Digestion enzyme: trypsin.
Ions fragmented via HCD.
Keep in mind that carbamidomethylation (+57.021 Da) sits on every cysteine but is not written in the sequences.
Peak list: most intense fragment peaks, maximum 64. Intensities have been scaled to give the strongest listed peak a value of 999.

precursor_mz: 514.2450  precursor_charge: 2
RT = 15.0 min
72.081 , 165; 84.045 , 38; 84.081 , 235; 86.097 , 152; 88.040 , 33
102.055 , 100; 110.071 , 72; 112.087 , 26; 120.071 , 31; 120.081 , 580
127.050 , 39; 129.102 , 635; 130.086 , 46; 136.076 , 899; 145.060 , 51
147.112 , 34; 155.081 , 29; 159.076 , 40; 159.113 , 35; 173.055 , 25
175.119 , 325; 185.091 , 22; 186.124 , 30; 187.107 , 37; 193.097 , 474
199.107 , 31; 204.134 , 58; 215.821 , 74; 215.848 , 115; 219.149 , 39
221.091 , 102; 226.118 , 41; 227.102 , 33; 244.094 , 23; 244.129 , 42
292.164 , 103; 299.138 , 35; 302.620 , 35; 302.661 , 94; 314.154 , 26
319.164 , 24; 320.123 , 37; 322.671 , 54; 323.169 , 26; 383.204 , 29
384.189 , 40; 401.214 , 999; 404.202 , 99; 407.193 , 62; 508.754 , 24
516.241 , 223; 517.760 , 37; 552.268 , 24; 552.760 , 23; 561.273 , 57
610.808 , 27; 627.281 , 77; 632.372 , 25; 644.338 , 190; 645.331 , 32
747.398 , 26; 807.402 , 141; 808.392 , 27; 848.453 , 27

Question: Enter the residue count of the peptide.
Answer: It contains 8 residues.

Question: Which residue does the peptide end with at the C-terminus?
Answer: R, that is, arginine.

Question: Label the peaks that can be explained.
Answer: 175.119 y1+, 401.214 y3+, 516.241 y4+, 644.338 y5+, 322.671 y5++, 807.402 y6+, 404.202 y6++, 221.091 b2+, 627.281 b5+, 383.204 y3-H2O+, 384.189 y3-NH3+, 314.154 y5-NH3++, 193.097 a2+, 199.107 internal-PE-CO, 227.102 internal-PE, 244.129 internal-KD, 292.164 internal-YK, 407.193 internal-YKD, 84.045 imm. E-H2O, 84.081 imm. K-NH3, 88.040 imm. D, 102.055 imm. E, 112.087 imm. R-NH3, 136.076 imm. Y

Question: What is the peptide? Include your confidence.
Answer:
1. GYYKDPER (confident)

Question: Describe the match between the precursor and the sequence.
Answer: The theoretical m/z is 514.2458, which gives an error of -1.6 ppm.

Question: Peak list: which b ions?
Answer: b2 and b5.